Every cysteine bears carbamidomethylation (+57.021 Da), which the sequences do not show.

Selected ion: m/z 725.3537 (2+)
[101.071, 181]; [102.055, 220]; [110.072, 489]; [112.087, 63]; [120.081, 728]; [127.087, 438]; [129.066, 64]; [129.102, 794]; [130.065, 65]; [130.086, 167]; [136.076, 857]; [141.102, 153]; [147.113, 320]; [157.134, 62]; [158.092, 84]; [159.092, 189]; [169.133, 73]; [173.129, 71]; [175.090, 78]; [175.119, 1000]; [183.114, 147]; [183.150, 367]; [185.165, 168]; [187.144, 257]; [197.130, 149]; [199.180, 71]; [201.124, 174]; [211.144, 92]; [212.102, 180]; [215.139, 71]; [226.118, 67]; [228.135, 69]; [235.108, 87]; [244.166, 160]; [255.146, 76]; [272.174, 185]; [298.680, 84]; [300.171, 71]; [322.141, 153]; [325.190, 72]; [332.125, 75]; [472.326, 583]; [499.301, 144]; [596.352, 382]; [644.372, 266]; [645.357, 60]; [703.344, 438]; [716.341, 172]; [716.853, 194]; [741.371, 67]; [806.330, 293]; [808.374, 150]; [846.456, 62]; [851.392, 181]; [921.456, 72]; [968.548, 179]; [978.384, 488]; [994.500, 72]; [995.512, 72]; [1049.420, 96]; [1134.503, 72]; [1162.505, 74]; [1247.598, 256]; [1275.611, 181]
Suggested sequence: TGYFISDGDALLR and a sodium ion in place of a proton (+21.982 Da), position not fixed by the fragments
Confidence in the match: probable
From protein: Sushi, von Willebrand factor type A, EGF and pentraxin domain-containing protein 1 (DPMN_082738, A0A9D3Y9T2)
Precursor neutral mass: 1448.693 Da
Annotated peaks:
- 112.087: Imm-R-NH3
- 120.081: Imm-F
- 136.076: Imm-Y
- 158.092: y1-NH3
- 175.119: y1
- 322.141: b3
- 472.326: y4
- 644.372: y6
- 716.341: precursor-H2O++
- 806.330: b7
- 851.392: y8-NH3
- 978.384: b9
- 1049.420: b10
- 1134.503: a11
- 1162.505: b11

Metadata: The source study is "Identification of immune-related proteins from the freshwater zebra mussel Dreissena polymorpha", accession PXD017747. Sample from Dreissena polymorpha. Proteolysis: trypsin. Analysis was carried out on Q Exactive HF.